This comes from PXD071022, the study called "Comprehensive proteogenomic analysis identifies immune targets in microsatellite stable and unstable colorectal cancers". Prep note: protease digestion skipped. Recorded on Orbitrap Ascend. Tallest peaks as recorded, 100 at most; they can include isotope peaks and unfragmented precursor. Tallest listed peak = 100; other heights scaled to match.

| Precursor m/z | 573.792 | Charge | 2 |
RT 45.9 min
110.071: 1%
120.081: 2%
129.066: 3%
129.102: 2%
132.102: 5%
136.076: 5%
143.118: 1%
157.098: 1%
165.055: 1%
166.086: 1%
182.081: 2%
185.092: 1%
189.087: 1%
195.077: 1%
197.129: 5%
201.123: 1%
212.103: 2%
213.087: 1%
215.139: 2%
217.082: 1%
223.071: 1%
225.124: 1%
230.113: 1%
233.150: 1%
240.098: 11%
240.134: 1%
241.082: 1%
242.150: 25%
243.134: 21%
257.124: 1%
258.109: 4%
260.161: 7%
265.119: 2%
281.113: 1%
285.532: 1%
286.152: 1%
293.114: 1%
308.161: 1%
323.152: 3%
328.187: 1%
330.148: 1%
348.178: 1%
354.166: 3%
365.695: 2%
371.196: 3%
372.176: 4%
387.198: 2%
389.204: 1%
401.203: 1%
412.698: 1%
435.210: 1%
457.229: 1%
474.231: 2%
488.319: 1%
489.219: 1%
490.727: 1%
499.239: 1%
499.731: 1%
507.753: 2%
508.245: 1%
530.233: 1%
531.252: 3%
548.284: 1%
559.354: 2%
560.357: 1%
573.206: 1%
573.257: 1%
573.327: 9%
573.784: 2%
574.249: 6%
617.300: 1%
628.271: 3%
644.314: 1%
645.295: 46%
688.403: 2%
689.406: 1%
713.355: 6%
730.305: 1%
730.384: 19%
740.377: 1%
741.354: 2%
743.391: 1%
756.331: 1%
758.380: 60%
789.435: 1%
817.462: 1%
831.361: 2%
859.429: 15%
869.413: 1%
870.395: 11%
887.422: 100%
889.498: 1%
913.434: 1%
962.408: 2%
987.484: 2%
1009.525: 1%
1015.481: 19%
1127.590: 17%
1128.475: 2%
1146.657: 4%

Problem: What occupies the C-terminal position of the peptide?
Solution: That is leucine or isoleucine (L/I).

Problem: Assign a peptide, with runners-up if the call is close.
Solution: RETSGNLEQL [99%]

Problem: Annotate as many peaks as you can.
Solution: 132.102 y1 +L, 260.161 y2 +Q, 389.204 y3 +E, 286.152 b2 +RE, 387.198 b3 +T, 474.231 b4 +S, 531.252 b5 +G, 645.295 b6 +N, 323.152 b6++, 758.380 b7 +L, 887.422 b8 +E, 1015.481 b9 +Q, 508.245 b9++, 242.150 y2-H2O, 243.134 y2-NH3, 371.196 y3-H2O, 372.176 y3-NH3, 257.124 b5-H2O++, 628.271 b6-NH3, 741.354 b7-NH3, 869.413 b8-H2O, 870.395 b8-NH3, 435.210 b8-H2O++, 499.239 b9-H2O++, 499.731 b9-NH3++, 617.300 a6, 730.384 a7, 859.429 a8, 987.484 a9, 189.087 int TS, 230.113 int EQ-CO, 240.098 int EQ-H2O, 258.109 int EQ